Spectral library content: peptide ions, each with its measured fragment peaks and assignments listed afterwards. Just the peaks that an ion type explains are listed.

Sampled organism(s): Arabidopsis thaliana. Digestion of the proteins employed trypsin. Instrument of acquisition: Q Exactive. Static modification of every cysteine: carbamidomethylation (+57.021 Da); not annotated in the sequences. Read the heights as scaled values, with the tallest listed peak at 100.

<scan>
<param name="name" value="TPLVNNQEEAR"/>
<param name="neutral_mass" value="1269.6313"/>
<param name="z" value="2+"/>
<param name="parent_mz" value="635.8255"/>
<peaks>
  <p m_z="101.071" int="29" annotation="imm. Q"/>
  <p m_z="112.087" int="23" annotation="imm. R-NH3"/>
  <p m_z="158.092" int="15" annotation="y1-NH3"/>
  <p m_z="171.112" int="52" annotation="a2"/>
  <p m_z="175.119" int="99" annotation="y1"/>
  <p m_z="183.149" int="46" annotation="int PL-CO"/>
  <p m_z="199.107" int="49" annotation="b2"/>
  <p m_z="211.144" int="41" annotation="int PL"/>
  <p m_z="246.157" int="28" annotation="y2"/>
  <p m_z="294.182" int="25" annotation="b3-H2O"/>
  <p m_z="312.191" int="49" annotation="b3"/>
  <p m_z="504.240" int="8" annotation="y4"/>
  <p m_z="746.339" int="15" annotation="y6"/>
  <p m_z="843.363" int="8" annotation="y7-NH3"/>
  <p m_z="860.387" int="100" annotation="y7"/>
  <p m_z="959.450" int="78" annotation="y8"/>
  <p m_z="1055.509" int="28" annotation="y9-NH3"/>
  <p m_z="1072.539" int="40" annotation="y9"/>
</peaks>
</scan>
Confidence in the match: 99%

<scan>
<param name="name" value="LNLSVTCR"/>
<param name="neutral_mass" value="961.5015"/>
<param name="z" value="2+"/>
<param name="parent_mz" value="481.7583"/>
<peaks>
  <p m_z="72.081" int="19" annotation="imm. V"/>
  <p m_z="74.061" int="2" annotation="imm. T"/>
  <p m_z="86.097" int="100" annotation="imm. L/I"/>
  <p m_z="87.056" int="2" annotation="imm. N"/>
  <p m_z="112.087" int="2" annotation="imm. R-NH3"/>
  <p m_z="158.092" int="3" annotation="y1-NH3"/>
  <p m_z="173.129" int="7" annotation="int LS-CO"/>
  <p m_z="175.119" int="25" annotation="y1"/>
  <p m_z="183.113" int="13" annotation="int LS-H2O"/>
  <p m_z="200.139" int="6" annotation="a2"/>
  <p m_z="201.123" int="9" annotation="int LS"/>
  <p m_z="211.108" int="6" annotation="b2-NH3"/>
  <p m_z="228.134" int="20" annotation="b2"/>
  <p m_z="318.122" int="1" annotation="y2-NH3"/>
  <p m_z="436.198" int="6" annotation="y3"/>
  <p m_z="535.265" int="9" annotation="y4"/>
  <p m_z="622.296" int="22" annotation="y5"/>
  <p m_z="735.381" int="14" annotation="y6"/>
  <p m_z="849.431" int="4" annotation="y7"/>
</peaks>
</scan>
Confidence in the match: 99%

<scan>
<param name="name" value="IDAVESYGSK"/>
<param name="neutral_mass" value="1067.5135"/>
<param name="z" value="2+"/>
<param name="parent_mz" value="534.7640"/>
<peaks>
  <p m_z="84.045" int="3" annotation="imm. E-H2O"/>
  <p m_z="84.081" int="24" annotation="imm. K-NH3"/>
  <p m_z="86.097" int="100" annotation="imm. L/I"/>
  <p m_z="129.102" int="25" annotation="y1-H2O"/>
  <p m_z="130.086" int="7" annotation="y1-NH3"/>
  <p m_z="136.076" int="22" annotation="imm. Y"/>
  <p m_z="143.118" int="8" annotation="int AV-CO"/>
  <p m_z="147.113" int="13" annotation="y1"/>
  <p m_z="171.113" int="4" annotation="int AV"/>
  <p m_z="201.123" int="17" annotation="a2"/>
  <p m_z="216.134" int="5" annotation="y2-H2O"/>
  <p m_z="229.118" int="27" annotation="b2"/>
  <p m_z="234.145" int="6" annotation="y2"/>
  <p m_z="291.166" int="14" annotation="y3"/>
  <p m_z="300.156" int="9" annotation="b3"/>
  <p m_z="454.227" int="8" annotation="y4"/>
  <p m_z="541.261" int="15" annotation="y5"/>
  <p m_z="652.292" int="2" annotation="y6-H2O"/>
  <p m_z="670.302" int="14" annotation="y6"/>
  <p m_z="769.375" int="6" annotation="y7"/>
  <p m_z="840.406" int="11" annotation="y8"/>
  <p m_z="955.438" int="8" annotation="y9"/>
</peaks>
</scan>
Confidence in the match: 99%

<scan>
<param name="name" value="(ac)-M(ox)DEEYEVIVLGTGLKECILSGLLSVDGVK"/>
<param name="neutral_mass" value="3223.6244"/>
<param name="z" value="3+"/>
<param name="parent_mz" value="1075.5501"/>
<peaks>
  <p m_z="245.077" int="58" annotation="int DE"/>
  <p m_z="293.113" int="20" annotation="int EY"/>
  <p m_z="303.202" int="41" annotation="y3"/>
  <p m_z="305.080" int="39" annotation="b2"/>
  <p m_z="356.110" int="16" annotation="int DEE-H2O"/>
  <p m_z="374.119" int="100" annotation="int DEE"/>
  <p m_z="392.182" int="13" annotation="int YEV"/>
  <p m_z="418.228" int="31" annotation="y4"/>
  <p m_z="422.157" int="10" annotation="int EEY"/>
  <p m_z="434.123" int="39" annotation="b3"/>
  <p m_z="517.303" int="11" annotation="y5"/>
  <p m_z="537.181" int="10" annotation="int DEEY"/>
  <p m_z="563.167" int="73" annotation="b4"/>
  <p m_z="604.333" int="51" annotation="y6"/>
  <p m_z="717.419" int="28" annotation="y7"/>
  <p m_z="726.230" int="40" annotation="b5"/>
  <p m_z="855.271" int="54" annotation="b6"/>
  <p m_z="859.436" int="7" annotation="b15-H2O^2"/>
  <p m_z="887.520" int="30" annotation="y9"/>
  <p m_z="954.340" int="30" annotation="b7"/>
  <p m_z="973.524" int="19" annotation="y19^2"/>
  <p m_z="974.544" int="61" annotation="y10"/>
  <p m_z="1030.067" int="3" annotation="y20^2"/>
  <p m_z="1067.411" int="7" annotation="b8"/>
  <p m_z="1079.615" int="10" annotation="y21^2"/>
  <p m_z="1087.635" int="43" annotation="y11"/>
  <p m_z="1185.703" int="3" annotation="y23^2"/>
  <p m_z="1200.721" int="8" annotation="y12"/>
  <p m_z="1360.756" int="13" annotation="y13"/>
  <p m_z="1489.796" int="20" annotation="y14"/>
  <p m_z="1617.897" int="3" annotation="y15"/>
  <p m_z="1946.055" int="10" annotation="y19"/>
  <p m_z="1947.074" int="17" annotation="y19+i"/>
</peaks>
</scan>
Confidence in the match: 99%